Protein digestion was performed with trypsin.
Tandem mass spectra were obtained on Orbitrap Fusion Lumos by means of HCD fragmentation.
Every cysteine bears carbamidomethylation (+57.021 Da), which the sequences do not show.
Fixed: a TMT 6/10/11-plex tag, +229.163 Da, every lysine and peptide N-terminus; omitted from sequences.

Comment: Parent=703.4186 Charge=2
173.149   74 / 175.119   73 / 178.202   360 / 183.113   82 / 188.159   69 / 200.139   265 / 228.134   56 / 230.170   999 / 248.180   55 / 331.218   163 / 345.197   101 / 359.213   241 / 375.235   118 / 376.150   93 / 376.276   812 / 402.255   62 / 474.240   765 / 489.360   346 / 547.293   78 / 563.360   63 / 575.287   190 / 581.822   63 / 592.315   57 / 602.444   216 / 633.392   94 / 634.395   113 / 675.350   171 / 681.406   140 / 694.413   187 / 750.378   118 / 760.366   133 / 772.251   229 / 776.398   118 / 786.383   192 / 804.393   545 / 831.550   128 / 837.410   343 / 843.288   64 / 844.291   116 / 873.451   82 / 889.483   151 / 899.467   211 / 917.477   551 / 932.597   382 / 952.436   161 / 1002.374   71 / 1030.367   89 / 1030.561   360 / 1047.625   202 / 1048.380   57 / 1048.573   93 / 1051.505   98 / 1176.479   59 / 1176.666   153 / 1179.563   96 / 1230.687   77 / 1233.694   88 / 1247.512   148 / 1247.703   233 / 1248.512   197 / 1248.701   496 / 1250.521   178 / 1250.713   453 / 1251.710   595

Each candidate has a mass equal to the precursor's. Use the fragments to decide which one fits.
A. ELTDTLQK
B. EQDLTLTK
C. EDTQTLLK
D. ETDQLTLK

Pick C, EDTQTLLK.

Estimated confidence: 99%
Annotation: 230.170 is tag ion | 331.218 is a1 | 359.213 is b1 | 376.276 is y1 | 474.240 is b2 | 489.360 is y2 | 547.293 is a3 | 575.287 is b3 | 602.444 is y3 | 694.413 is parent-H2O++ | 776.398 is a5 | 786.383 is b5-H2O | 804.393 is b5 | 831.550 is y5 | 889.483 is a6 | 899.467 is b6-H2O | 917.477 is b6 | 932.597 is y6 | 1030.561 is b7 | 1047.625 is y7